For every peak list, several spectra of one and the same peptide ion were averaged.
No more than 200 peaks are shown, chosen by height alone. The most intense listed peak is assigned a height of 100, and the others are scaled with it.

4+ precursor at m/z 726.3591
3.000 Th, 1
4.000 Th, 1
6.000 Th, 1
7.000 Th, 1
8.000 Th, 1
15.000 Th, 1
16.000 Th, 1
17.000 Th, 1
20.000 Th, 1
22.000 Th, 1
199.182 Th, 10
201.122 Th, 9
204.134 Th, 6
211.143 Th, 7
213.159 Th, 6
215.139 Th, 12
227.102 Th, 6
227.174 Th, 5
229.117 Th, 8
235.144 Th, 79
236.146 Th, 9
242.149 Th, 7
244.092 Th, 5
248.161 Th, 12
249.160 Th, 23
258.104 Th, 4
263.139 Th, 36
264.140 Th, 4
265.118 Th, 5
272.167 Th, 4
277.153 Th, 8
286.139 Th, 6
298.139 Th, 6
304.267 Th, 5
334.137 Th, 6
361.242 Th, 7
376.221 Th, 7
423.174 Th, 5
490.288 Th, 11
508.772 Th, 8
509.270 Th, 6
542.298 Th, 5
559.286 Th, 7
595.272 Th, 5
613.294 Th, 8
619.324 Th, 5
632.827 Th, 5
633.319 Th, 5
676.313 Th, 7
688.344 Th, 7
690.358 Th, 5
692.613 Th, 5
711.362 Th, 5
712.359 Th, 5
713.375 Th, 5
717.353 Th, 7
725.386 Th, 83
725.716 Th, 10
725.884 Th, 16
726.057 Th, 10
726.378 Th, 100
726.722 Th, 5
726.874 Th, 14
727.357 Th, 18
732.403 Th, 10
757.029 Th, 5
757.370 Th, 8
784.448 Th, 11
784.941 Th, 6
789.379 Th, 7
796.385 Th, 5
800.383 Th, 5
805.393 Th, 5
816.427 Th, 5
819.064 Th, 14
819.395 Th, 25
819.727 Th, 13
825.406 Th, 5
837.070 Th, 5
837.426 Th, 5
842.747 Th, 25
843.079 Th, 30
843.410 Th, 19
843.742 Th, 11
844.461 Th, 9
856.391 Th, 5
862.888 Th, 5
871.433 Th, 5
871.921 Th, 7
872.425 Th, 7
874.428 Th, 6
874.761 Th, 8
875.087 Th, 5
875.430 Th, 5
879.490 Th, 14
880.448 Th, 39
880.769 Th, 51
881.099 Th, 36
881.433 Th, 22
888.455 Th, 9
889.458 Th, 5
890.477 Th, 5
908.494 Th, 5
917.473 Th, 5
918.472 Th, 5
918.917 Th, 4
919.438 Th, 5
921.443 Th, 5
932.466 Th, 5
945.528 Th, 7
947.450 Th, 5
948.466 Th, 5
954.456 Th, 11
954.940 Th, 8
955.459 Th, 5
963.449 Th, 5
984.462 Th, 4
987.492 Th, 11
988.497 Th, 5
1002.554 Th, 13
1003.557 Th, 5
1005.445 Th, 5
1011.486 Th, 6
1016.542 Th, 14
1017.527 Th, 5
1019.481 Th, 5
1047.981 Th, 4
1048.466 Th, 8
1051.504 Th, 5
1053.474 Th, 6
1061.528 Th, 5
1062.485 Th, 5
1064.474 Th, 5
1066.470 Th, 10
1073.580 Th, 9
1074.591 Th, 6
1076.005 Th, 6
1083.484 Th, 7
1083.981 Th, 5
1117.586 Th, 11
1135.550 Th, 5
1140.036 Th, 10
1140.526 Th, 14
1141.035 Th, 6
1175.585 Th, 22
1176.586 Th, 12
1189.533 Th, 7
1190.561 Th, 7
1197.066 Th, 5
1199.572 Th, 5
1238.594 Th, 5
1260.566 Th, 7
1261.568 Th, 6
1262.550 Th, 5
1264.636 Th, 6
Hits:
* YVLAGEGNKAFTS[+42.0106]EEFTHFLEELTK - near certain, 99%
Calculated mass: 2901.4073 Da
Cleavages seen: 17 of 24
Protein match: Enolase (eno, P0A6P9)
Residues: 258-282
Assigned peaks: 235.144 [a2]; 880.769 [y23+++]; 881.099 [y23+++ isotope]; 263.139 [b2]; 819.395 [y21+++]; 881.433 [y23+++ 2nd isotope]; 879.490 [y7]; 1016.542 [y8]; 819.727 [y21+++ isotope]; 248.161 [y2]; 1117.586 [y9]; 490.288 [y4]; 732.403 [y6]; 236.146 [a2 isotope]; 757.370 [y19+++]; 508.772 [y8++]; 361.242 [y3]; 242.149 [int(LAG)]; 559.286 [y9++]; 376.221 [b3]; 688.344 [y11-H2O++]; 1264.636 [y10]; 509.270 [y8++ isotope]; 690.358 [b7]; 800.383 [y20+++]; 1262.550 [b22-H2O++]; 919.438 [b24+++]; 932.466 [b9]; 633.319 [b6]; 244.092 [int(GEG)]; 1135.550 [y19++]; 619.324 [y5]; 632.827 [y10++]; 264.140 [b2 isotope]; 258.104 [int(AGE)]

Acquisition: Organism of origin: Escherichia coli. Fragmentation used: HCD.